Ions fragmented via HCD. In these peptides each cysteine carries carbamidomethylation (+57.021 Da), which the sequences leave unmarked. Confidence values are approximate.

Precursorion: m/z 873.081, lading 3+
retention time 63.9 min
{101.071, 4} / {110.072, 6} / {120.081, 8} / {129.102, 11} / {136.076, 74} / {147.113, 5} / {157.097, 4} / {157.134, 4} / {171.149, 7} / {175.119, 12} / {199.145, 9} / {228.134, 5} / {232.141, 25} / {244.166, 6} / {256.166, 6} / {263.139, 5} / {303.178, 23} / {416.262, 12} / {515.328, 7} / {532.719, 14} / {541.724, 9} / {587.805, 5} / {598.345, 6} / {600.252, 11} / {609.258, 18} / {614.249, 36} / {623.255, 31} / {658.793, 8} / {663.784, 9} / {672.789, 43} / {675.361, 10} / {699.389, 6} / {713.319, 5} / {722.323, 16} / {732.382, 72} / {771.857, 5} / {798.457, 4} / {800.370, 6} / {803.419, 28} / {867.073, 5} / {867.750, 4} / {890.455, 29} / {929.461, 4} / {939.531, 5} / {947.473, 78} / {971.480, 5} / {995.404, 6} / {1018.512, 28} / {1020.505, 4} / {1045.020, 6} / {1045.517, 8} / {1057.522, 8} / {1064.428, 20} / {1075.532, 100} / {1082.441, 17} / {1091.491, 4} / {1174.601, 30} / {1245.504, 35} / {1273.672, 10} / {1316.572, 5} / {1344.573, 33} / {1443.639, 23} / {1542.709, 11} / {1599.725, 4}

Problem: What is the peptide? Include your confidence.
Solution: AGSESRDEYSYVVVGAGSAGCVLAGR
Match confidence: almost certain

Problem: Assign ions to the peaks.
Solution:
| m/z | ion |
|---|---|
| 101.071 | a2 |
| 129.102 | int. VG-CO |
| 136.076 | imm(Y) |
| 157.097 | int. VG |
| 171.149 | int. VV-CO |
| 175.119 | y1 |
| 199.145 | int. VV |
| 228.134 | int. VGA |
| 232.141 | y2 |
| 256.166 | int. VVG |
| 263.139 | int. YV |
| 303.178 | y3 |
| 416.262 | y4 |
| 515.328 | y5 |
| 532.719 | b10-H2O^2+ |
| 541.724 | b10^2+ |
| 587.805 | y13^2+ |
| 614.249 | b11-H2O^2+ |
| 623.255 | b11^2+ |
| 663.784 | b12-H2O^2+ |
| 672.789 | b12^2+ |
| 675.361 | y6 |
| 713.319 | b13-H2O^2+ |
| 722.323 | b13^2+ |
| 732.382 | y7 |
| 771.857 | b14^2+ |
| 800.370 | b15^2+ |
| 803.419 | y8 |
| 867.073 | prec-H2O^3+ |
| 890.455 | y9 |
| 929.461 | y10-H2O |
| 947.473 | y10 |
| 995.404 | b9 |
| 1018.512 | y11 |
| 1057.522 | y12-H2O |
| 1064.428 | b10-H2O |
| 1075.532 | y12 |
| 1082.441 | b10 |
| 1174.601 | y13 |
| 1245.504 | b11 |
| 1273.672 | y14 |
| 1316.572 | a12 |
| 1344.573 | b12 |
| 1443.639 | b13 |
| 1542.709 | b14 |
| 1599.725 | b15 |

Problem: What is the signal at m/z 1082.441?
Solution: m/z 1082.441 is assigned as b10, that is, the first 10 residues (AGSESRDEYS), charge 1+.

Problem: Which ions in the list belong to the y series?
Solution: y1, y2, y3, y4, y5, y6, y7, y8, y9, y10, y11, y12, y13 and y14.

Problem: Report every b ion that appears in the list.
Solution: b9, b10, b11, b12, b13, b14 and b15.

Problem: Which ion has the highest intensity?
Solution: The signal at m/z 1075.532 corresponds to y12, namely the last 12 residues (GAGSAGCVLAGR), charge 1+.